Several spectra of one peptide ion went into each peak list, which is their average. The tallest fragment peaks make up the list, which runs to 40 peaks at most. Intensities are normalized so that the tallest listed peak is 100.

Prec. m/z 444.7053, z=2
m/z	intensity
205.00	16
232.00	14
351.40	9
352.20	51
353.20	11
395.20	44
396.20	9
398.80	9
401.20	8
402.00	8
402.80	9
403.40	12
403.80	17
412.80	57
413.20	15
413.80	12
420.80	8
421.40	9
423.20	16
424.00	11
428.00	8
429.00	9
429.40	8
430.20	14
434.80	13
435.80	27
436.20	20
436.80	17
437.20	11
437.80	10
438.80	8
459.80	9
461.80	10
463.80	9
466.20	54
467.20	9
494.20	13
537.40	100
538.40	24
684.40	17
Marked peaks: 537.40 y5, 466.20 y4, 352.20 b3, 395.20 y3, 435.80 precursor-18(2+), 538.40 y5 iso1, 684.40 y6, 423.20 b4, 205.00 b2, 232.00 y2, 494.20 b5, 353.20 b3 iso1, 467.20 y4 iso1, 396.20 y3 iso1
Suggested sequence: M[Oxidation]GFAAYGR
Estimated probability: 99%
Mods: oxidation on M1; Monoisotopic mass: 887.3960 Da; Bonds covered: 5 of 7; Order not fixed by the main ion series: M1-G2, G7-R8

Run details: Species sampled: Danio rerio. Fragmentation | CID. Fragments were measured at unit resolution, so match them within 0.5 m/z.